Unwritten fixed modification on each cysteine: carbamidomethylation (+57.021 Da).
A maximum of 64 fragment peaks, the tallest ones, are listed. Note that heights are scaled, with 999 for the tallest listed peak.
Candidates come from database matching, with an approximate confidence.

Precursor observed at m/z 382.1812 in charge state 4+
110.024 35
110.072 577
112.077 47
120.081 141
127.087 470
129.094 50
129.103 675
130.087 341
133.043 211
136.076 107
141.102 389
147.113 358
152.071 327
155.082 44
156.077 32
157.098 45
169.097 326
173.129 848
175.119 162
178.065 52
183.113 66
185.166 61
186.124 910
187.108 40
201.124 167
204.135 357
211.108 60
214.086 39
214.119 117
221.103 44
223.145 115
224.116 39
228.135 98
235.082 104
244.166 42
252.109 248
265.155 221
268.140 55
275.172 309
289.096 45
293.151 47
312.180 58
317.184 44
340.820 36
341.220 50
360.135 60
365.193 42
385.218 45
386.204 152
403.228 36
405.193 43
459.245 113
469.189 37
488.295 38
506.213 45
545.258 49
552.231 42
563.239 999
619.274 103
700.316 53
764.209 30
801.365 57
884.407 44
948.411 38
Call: NVLNHM[Oxidation]THCQAGK (prob. 0.99)
Theoretical neutral mass: 1524.6926 Da
Mass error: +2.0 ppm
Share of listed intensity explained: 42%
Cleavages seen: 8 of 12
Source protein: CREB-binding protein (CREBBP, Q92793)
Protein positions: 390-402
Precursor neutral mass: 1524.696 Da
Order not fixed by the main ion series: N1-V2, L3-H5, H8-C9
Fragment annotation:
| m/z | ion |
|---|---|
| 186.12 | a2 |
| 129.10 | y1-H2O |
| 110.07 | immonium H |
| 147.11 | y1 |
| 204.14 | y2 |
| 130.09 | y1-NH3 |
| 275.17 | y3 |
| 133.04 | immonium C(cam) |
| 386.20 | y4-NH3 |
| 214.12 | b2 |
| 360.14 | int CQA |
| 801.37 | y7 |
| 700.32 | y6 |
| 385.22 | y4-H2O |
| 884.41 | y8-CH4SO |
| 365.19 | int LNH |
| 187.11 | y2-NH3 |
| 948.41 | y8 |
| 403.23 | y4 |

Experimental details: The sample derives from Homo sapiens. Recorded for this sample: strain: HEK293T; material: cells; method: Q Exactive, data-dependent MS/MS. The protease used was trypsin. Which fragmentation method? HCD.